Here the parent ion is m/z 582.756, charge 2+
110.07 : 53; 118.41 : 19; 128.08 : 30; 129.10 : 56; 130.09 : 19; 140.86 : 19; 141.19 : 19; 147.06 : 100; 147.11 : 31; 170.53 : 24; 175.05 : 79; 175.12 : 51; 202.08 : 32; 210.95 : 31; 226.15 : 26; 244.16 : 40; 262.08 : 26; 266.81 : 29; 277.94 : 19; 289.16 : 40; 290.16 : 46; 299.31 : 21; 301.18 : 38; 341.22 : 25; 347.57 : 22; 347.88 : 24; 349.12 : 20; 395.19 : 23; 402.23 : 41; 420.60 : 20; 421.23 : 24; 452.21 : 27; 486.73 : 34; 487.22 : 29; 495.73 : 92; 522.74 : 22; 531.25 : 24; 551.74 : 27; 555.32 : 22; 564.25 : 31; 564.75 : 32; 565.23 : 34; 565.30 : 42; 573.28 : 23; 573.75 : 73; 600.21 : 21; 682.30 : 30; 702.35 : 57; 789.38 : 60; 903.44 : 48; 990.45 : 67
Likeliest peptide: CASNSHYTGPK
Estimated confidence: near certain
Also possible: nothing close
Mods: none; Elemental formula: C48H73N15O17S; Matched intensity: 63%; Protein: Photosystem I reaction center subunit N, chloroplastic (AXG93_2779s1190, A0A176W4N1); Species: Marchantia polymorpha; Order not shown by the fragments: none
Annotated peaks:
- 147.11: y1+
- 244.16: y2+
- 301.18: y3+
- 402.23: y4+
- 565.30: y5+
- 702.35: y6+
- 789.38: y7+
- 395.19: y7++
- 903.44: y8+
- 452.21: y8++
- 990.45: y9+
- 495.73: y9++
- 531.25: y10++
- 175.05: b2+
- 262.08: b3+
- 600.21: b6+
- 129.10: y1-H2O+
- 130.09: y1-NH3+
- 226.15: y2-H2O+
- 486.73: y9-H2O++
- 487.22: y9-NH3++
- 522.74: y10-NH3++
- 147.06: a2+
- 573.75: precursor-H2O++
- 202.08: int SN
- 110.07: immonium H

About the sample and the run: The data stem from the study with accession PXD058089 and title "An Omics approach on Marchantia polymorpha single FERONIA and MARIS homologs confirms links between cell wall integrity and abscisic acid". Species of origin: Marchantia polymorpha. Proteolytic enzyme: trypsin. Fragmentation by HCD; spectra measured on Q Exactive Plus.